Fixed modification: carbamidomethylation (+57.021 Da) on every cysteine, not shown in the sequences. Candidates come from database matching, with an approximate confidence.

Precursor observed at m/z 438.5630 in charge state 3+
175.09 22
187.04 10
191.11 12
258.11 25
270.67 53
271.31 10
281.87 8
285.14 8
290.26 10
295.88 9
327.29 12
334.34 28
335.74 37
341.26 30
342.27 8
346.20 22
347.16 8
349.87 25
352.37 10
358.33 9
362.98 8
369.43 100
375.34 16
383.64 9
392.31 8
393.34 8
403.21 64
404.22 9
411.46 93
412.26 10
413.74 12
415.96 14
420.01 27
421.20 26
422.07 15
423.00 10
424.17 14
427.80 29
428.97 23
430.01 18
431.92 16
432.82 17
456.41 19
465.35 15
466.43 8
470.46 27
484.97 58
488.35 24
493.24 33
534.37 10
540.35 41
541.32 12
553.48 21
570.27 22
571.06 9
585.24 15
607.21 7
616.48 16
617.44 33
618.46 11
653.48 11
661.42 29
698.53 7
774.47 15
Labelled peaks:
| m/z | ion |
|---|---|
| 175.09 | y_1 |
| 191.11 | b_2-H2O |
| 270.67 | y_4 2+ |
| 290.26 | y_2 |
| 295.88 | b_5 2+ |
| 327.29 | y_5 2+ |
| 346.20 | b_3 |
| 362.98 | y_6 2+ |
| 369.43 | y_9 3+ |
| 403.21 | y_3 |
| 404.22 | y_3 M+1 |
| 411.46 | y_7 2+ |
| 456.41 | b_8 2+ |
| 484.97 | y_8 2+ |
| 493.24 | b_4 |
| 540.35 | y_4 |
| 541.32 | y_4 M+1 |
| 553.48 | y_9 2+ |
| 570.27 | b_10 2+ |
| 653.48 | y_5 |
| 661.42 | b_6 |
| 774.47 | b_7 |
Ranking:
#1 [Gln->pyro-Glu]-QPHFPAIHIDR [99%]
Molecular formula: C61H88N18O15
Calculated mass: 1312.6677 Da
Error: -0.4 ppm
Explained intensity: 50%
Bond coverage: 9 of 10
Protein match: Mitochondrial SSU ribosomal protein (Tb11.02.0130, Q386Q7)
Residues: 187-197
Species: Trypanosoma brucei
Stretches of unproven order: Q1-P2

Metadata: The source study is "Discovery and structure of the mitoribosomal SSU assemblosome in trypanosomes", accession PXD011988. This one is from Trypanosoma brucei brucei TREU927. Conditions of this sample: strain: TREU927; material: affinity-purified mitoribosomal small subunit assembly intermediate. Proteolysis was carried out with trypsin. The mass spectrometer was LTQ Orbitrap Elite. Fragment m/z values are accurate only to about 0.5.